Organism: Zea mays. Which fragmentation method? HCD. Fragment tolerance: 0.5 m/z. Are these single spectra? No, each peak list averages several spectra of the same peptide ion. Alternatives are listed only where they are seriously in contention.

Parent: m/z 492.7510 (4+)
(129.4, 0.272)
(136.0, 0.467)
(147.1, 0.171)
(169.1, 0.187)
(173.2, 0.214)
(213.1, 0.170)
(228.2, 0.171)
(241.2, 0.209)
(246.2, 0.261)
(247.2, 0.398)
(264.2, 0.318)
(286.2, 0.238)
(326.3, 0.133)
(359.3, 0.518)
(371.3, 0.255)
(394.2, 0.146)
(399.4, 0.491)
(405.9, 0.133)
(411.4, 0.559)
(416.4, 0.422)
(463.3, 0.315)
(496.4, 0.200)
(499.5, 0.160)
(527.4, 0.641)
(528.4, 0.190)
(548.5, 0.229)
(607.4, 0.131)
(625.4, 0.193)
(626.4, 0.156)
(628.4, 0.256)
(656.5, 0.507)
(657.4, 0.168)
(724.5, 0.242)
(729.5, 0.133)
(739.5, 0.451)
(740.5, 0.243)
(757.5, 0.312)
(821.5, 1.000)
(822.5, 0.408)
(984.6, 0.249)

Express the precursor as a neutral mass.
M = (m/z − 1.00728) × 4 = 1966.975 Da.

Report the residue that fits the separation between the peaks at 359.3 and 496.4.
Gap 137.1: histidine (H), residue mass 137.1.

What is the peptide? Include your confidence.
{"RELQETVQYPVEHPDK": "confident"}

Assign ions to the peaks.
136.0 Y immonium | 147.1 y1 | 264.2 b4^2 | 286.2 b2 | 359.3 y3 | 371.3 a3 | 399.4 b3 | 411.4 y7^2 | 496.4 y4 | 527.4 b4 | 528.4 b4 iso1 | 625.4 y5 | 628.4 a5 | 656.5 b5 | 657.4 b5 iso1 | 724.5 y6 | 729.5 a6 | 757.5 b6 | 821.5 y7 | 822.5 y7 iso1 | 984.6 y8 or b8

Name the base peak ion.
The ion y7 accounts for m/z 821.5: the last 7 residues (PVEHPDK), charge 1+.

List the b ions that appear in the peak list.
b2, b3, b4, b5 and b6.

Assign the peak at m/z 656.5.
That peak, m/z 656.5, is b5: the first 5 residues (RELQE), charge 1+.